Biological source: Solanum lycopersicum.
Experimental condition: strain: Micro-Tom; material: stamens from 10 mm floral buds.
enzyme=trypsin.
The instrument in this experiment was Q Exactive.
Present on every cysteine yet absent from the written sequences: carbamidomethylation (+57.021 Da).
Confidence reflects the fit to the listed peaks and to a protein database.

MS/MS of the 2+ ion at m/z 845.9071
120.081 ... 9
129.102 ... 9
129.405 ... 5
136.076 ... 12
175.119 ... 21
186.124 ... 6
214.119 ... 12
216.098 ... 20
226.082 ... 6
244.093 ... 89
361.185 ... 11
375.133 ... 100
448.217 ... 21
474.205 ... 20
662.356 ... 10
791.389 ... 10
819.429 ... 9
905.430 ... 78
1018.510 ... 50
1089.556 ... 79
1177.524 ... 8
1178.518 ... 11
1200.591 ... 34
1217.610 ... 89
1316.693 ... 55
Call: NEMVQAINETISGER (secure)
Modified residues: none | Molecular formula: C68H115N21O27S | Mass error: +0.3 ppm | Intensity explained: 89% | Backbone bonds with an ion: 11 of 14 | Protein match: EF-hand domain-containing protein (LOC101244910, A0A3Q7J5D7) | Precursor neutral mass: 1689.800 Da | Order not shown by the fragments: N1-E2, T10-I11, G13-E14
Fragment annotation:
175.119: y1+
216.098: a2+
226.082: b2-H2O+
244.093: b2+
361.185: y3+
375.133: b3+
448.217: y4+
474.205: b4+
662.356: y6+
791.389: y7+
905.430: y8+
1018.510: y9+
1089.556: y10+
1200.591: y11-NH3+
1217.610: y11+
1316.693: y12+